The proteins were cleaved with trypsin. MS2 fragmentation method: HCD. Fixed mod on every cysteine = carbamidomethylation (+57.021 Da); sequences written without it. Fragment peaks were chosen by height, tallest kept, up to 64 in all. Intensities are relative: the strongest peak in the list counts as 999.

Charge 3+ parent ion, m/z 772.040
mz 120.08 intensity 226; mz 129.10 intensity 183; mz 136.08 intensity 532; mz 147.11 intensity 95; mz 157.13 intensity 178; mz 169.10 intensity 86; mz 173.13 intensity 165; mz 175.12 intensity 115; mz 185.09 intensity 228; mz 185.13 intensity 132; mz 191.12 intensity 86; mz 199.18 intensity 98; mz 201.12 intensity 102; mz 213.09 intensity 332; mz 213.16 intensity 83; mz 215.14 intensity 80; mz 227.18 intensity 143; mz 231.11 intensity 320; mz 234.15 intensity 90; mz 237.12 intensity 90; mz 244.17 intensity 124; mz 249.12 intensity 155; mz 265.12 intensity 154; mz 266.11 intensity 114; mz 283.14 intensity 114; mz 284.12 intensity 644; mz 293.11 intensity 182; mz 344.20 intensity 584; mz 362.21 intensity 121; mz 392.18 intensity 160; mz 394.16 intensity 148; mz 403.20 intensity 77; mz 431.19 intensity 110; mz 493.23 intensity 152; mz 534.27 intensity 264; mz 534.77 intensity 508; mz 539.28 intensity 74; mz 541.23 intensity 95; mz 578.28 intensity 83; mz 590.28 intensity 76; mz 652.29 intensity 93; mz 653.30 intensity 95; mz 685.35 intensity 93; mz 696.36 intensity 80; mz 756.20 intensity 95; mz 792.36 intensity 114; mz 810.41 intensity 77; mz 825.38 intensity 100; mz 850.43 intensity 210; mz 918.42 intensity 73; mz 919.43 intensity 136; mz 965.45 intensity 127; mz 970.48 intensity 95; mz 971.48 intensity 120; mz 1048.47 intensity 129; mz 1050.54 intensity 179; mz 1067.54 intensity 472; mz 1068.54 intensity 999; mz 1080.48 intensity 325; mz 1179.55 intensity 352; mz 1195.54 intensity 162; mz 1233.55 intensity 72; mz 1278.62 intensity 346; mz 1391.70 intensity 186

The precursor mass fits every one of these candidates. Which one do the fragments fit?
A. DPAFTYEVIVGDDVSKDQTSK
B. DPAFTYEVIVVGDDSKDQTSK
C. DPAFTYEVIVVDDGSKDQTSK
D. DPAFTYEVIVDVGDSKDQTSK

DPAFTYEVIVVDDGSKDQTSK (C). Counting the matched b and y ions gives 12 for A, 13 for B, 15 for C and 13 for D.

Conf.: firm, 99%
Matched peaks: [(120.08, "immonium F"), (129.10, "y(1)-18"), (136.08, "immonium Y"), (147.11, "y(1)"), (185.09, "a(2)"), (213.09, "b(2)"), (234.15, "y(2)"), (266.11, "b(3)-18"), (284.12, "b(3)"), (392.18, "int(YEV)"), (394.16, "int(TYE)"), (403.20, "a(4)"), (431.19, "b(4)"), (493.23, "int(TYEV)"), (541.23, "int(FTYE)"), (578.28, "y(5)"), (590.28, "y(11)^2"), (696.36, "y(13)^2"), (810.41, "y(15)^2"), (850.43, "y(8)"), (965.45, "y(9)"), (1080.48, "y(10)"), (1179.55, "y(11)"), (1278.62, "y(12)"), (1391.70, "y(13)")]
Probably mixed in: FTLLPPTSPGDTAPK (2+, m/z 771.41): y(2) 244.17, b(2) 249.12, b(3) 362.21, y(7) 685.35, y(10) 970.48, y(11) 1067.54